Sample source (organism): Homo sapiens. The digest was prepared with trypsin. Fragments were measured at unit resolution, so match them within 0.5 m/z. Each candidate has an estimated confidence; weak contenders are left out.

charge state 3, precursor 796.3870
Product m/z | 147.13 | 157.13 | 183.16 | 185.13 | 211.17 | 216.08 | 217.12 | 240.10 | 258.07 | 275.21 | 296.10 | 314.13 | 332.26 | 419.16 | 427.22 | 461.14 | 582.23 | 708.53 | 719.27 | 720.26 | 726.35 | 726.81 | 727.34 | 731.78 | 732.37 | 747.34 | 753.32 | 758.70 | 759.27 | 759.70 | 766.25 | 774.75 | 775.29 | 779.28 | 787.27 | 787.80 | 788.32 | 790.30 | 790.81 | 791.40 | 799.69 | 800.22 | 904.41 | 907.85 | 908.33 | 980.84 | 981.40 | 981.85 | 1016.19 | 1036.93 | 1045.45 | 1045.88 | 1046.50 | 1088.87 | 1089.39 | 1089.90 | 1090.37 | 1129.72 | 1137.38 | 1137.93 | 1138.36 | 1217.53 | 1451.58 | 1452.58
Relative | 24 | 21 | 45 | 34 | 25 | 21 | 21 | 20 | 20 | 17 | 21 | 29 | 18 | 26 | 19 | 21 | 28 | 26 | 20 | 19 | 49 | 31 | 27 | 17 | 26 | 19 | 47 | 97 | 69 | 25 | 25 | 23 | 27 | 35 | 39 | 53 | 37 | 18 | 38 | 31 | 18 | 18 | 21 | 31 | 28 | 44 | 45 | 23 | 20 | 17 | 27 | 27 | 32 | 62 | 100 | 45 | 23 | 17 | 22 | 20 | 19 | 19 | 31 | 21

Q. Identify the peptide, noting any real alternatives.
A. LPSEFSQFPHGQKGQHYSGQK [firm]

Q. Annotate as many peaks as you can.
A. {"y1+": 147.13, "a2+": 183.16, "b2+": 211.17, "y2-NH3+": 258.07, "y2+": 275.21, "y3-H2O+": 314.13, "y3+": 332.26, "y4+": 419.16, "b4+": 427.22, "y5+": 582.23, "y6+": 719.27, "y13++": 726.35, "y20+++": 758.70, "y14++": 800.22, "y8+": 904.41, "y16++": 907.85, "y17++": 981.40, "y18++": 1045.88, "y19++": 1089.39, "y20++": 1137.38, "y11+": 1217.53, "y13+": 1451.58, "y13+ iso1": 1452.58}

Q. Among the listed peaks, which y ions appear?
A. y1, y2, y3, y4, y5, y6, y8, y11, y13, y14, y16, y17, y18, y19 and y20.

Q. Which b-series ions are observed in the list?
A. b2 and b4.

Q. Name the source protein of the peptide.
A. Semenogelin-1 (SEMG1, P04279), residues 32 to 52.

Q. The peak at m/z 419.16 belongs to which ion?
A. The ion y4+ accounts for m/z 419.16: the last 4 residues (SGQK), charge 1+.